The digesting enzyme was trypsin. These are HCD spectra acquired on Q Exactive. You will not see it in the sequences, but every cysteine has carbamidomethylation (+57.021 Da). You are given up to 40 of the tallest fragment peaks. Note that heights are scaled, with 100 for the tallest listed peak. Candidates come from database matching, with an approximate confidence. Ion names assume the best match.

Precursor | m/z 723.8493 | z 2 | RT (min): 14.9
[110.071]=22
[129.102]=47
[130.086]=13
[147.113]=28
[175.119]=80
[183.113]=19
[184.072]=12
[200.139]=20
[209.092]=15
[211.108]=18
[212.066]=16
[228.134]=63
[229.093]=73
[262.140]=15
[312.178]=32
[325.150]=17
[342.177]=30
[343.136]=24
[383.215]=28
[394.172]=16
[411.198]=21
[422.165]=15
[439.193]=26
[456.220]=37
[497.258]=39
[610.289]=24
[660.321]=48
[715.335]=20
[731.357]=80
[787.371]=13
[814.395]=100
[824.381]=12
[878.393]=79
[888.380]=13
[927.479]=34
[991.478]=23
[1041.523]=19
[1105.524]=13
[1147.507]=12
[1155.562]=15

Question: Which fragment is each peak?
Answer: 175.119 y1, 312.178 y2, 383.215 y3, 497.258 y4, 660.321 y5, 731.357 y6, 878.393 y7, 991.478 y8, 1105.524 y9, 610.289 y10 2+, 228.134 b2, 342.177 b3, 456.220 b4, 787.371 b7, 814.395 y7-CH4SO, 927.479 y8-CH4SO, 1041.523 y9-CH4SO, 1155.562 y10-CH4SO, 211.108 b2-NH3, 325.150 b3-NH3, 439.193 b4-NH3, 200.139 a2, 715.335 parent-NH3 2+, 229.093 internal-NN, 343.136 internal-NNN, 110.071 immonium H

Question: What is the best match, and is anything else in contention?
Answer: INNNIM[+15.9949]AYNAHR
Match confidence: 99%

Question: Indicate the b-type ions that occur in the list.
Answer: b2, b3, b4 and b7.

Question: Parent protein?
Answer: Flagellin (Cthe_2237, A3DHL0, Acetivibrio thermocellus), residues 3 to 14 (not unique: other genes encoding it, 1).

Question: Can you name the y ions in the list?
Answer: y1, y2, y3, y4, y5, y6, y7, y8, y9 and y10.

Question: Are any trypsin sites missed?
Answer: Count: 0.